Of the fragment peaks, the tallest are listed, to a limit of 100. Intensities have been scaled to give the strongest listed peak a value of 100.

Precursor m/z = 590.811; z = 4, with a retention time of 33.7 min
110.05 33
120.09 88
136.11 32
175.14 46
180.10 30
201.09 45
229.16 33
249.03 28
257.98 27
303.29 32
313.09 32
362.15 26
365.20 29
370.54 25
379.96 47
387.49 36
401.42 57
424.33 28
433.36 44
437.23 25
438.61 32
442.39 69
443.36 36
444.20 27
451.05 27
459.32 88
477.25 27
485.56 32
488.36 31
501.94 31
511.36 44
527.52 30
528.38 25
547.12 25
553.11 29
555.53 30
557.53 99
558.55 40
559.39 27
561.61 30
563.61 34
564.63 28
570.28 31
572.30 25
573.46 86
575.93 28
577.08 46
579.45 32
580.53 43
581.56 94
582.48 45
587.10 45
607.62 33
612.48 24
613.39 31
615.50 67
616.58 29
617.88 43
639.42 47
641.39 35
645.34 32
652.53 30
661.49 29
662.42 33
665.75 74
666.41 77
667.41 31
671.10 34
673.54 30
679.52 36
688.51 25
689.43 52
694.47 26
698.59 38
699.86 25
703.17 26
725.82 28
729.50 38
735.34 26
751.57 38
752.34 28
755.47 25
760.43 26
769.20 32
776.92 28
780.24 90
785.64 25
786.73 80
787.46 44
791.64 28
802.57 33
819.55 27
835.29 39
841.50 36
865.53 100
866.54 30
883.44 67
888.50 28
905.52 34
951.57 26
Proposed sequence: KRQEFLDLTGVAHPEQHAQR
Chance of being right: 99%
Modified residues: none | Elemental formula: C102H162N34O31 | Calculated monoisotopic mass: 2359.2145 Da | Share of listed intensity explained: 21% | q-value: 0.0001 | From protein: Uncharacterized protein (TGME49_217510, S8G8Y2) | Location: 203-222 | Organism: Toxoplasma gondii
Labelled peaks: 110.05 imm. H, 120.09 imm. F, 175.14 y1, 303.29 y2, 459.32 b7²⁺, 511.36 y4, 587.10 y10²⁺, 615.50 y11²⁺, 639.42 y5, 661.49 a5, 689.43 b5, 780.24 y14²⁺, 802.57 b6, 865.53 y7, 866.54 y7+i

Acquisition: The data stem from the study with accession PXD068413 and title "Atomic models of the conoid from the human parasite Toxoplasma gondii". The biological source of the sample is Toxoplasma gondii. Digestion: trypsin. The instrument used was Orbitrap Eclipse. Low-resolution MS/MS; allow 0.5 m/z on fragment masses.